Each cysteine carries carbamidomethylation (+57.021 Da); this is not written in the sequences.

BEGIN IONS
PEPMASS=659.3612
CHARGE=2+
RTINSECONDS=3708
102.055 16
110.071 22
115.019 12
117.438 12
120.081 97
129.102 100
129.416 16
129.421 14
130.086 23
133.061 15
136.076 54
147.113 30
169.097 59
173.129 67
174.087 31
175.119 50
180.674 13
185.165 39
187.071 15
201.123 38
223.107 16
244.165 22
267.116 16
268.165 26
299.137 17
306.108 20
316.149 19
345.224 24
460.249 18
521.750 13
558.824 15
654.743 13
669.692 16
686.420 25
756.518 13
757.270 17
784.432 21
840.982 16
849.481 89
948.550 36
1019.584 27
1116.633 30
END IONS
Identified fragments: 849.481 = y7, 136.076 = Y immonium, 175.119 = y1, 948.550 = y8, 174.087 = a2, 1116.633 = y10, 1019.584 = y9, 268.165 = internal PAV, 686.420 = y6, 345.224 = y3, 460.249 = y4, 299.137 = b3, 558.824 = y10++
Plausible peptides:
  NSPAVYLLDGLR 0.99
Mods: none
Formula: C59H96N16O18
Precursor mass error: -0.8 ppm
Share of listed intensity explained: 36%
Source protein: Diacylglycerol acyltransferase/mycolyltransferase Ag85B (fbpB, P9WQP1)
Location: 72-83
Taxon: Mycobacterium tuberculosis
Observed mass: 1316.708 Da
Specificity: one end was not made by the enzyme

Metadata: Organisms in this study: Homo sapiens and Mycobacterium tuberculosis H37Rv. EBC lyophilised; 35 µg protein in 5% SDS, TCEP/chloroacetamide, S-Trap trypsin digestion; nanoLC C18 50 cm, 60 min gradient, Q Exactive HF-X DDA top12 HCD; Mascot search against human and M. tuberculosis H37Rv. Sample details: material: exhaled breath condensate; extract: total protein, trypsin digest. The digest was prepared with trypsin. For these measurements the instrument was Q Exactive HF-X.